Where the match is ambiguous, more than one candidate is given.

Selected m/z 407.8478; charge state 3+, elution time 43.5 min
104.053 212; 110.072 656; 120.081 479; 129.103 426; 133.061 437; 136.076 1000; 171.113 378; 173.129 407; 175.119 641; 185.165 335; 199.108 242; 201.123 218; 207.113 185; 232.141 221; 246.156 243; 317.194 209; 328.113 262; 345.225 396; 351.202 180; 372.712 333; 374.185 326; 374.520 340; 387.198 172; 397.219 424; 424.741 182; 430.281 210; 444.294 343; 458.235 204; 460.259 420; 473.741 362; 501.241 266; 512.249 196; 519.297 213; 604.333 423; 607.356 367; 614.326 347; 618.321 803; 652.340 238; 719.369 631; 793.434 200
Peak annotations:
- 175.119: y1
- 232.141: y2
- 345.225: y3
- 444.294: y4
- 607.356: y5
- 372.712: y6^2
- 473.741: y8^2
- 110.072: immonium H
- 136.076: immonium Y
Candidate: DC(cam)SDHYVLGR - almost certain, 99%
Calculated monoisotopic mass: 1220.5244 Da; Share of listed intensity explained: 31%; Cleavages seen: 7 of 9; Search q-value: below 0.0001; Protein match: Fibroleukin (Fgl2, P12804); Protein positions: 205-214; Species: Mus musculus; Neutral mass: 1220.522 Da; Stretches of unproven order: D1-C2, S3-D4

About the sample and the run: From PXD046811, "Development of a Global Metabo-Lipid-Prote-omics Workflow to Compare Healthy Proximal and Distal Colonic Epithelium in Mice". Sample species: Mus musculus. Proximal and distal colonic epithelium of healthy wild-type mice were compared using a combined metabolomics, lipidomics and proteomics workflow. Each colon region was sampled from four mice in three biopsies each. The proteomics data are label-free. Experimental condition: genotype: wild type; health: healthy. Digestion was done with trypsin. Mass spectrometer: Q Exactive HF-X. Fragmentation method: HCD.